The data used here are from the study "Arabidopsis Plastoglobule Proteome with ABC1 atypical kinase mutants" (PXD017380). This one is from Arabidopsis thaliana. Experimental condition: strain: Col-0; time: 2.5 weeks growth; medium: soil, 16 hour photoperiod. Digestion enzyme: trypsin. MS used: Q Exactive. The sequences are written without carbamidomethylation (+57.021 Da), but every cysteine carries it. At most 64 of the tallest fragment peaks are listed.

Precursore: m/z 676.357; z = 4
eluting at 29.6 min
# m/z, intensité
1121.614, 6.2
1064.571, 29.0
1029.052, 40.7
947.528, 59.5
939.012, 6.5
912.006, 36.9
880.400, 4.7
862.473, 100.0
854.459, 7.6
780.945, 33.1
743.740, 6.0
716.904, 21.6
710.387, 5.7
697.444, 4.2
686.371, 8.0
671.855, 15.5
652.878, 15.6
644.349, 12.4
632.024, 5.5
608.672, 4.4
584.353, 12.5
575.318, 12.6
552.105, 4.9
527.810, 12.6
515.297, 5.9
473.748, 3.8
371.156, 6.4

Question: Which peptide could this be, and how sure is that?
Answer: EKSETAYAVYQQHLSNRPVNVLR (0.99)

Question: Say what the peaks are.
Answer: 527.810 = y9^2, 575.318 = y14^3, 584.353 = y10^2, 632.024 = y16^3, 652.878 = y11^2, 671.855 = parent-H2O^4, 686.371 = y17^3, 697.444 = y6, 716.904 = y12^2, 743.740 = y19^3, 780.945 = y13^2, 862.473 = y14^2, 880.400 = b8, 912.006 = y15^2, 939.012 = y16-NH3^2, 947.528 = y16^2, 1029.052 = y17^2, 1064.571 = y18^2

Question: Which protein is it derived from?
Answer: Ferredoxin-dependent glutamate synthase 1, chloroplastic/mitochondrial (GLU1, Q9ZNZ7), residues 922 to 944 (shared; other genes: 3).

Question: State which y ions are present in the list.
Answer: y6, y9, y10, y11, y12, y13, y14, y15, y16, y17, y18 and y19.

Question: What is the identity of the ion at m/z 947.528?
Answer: m/z 947.528 is assigned as y16^2, that is, the last 16 residues (AVYQQHLSNRPVNVLR), charge 2+.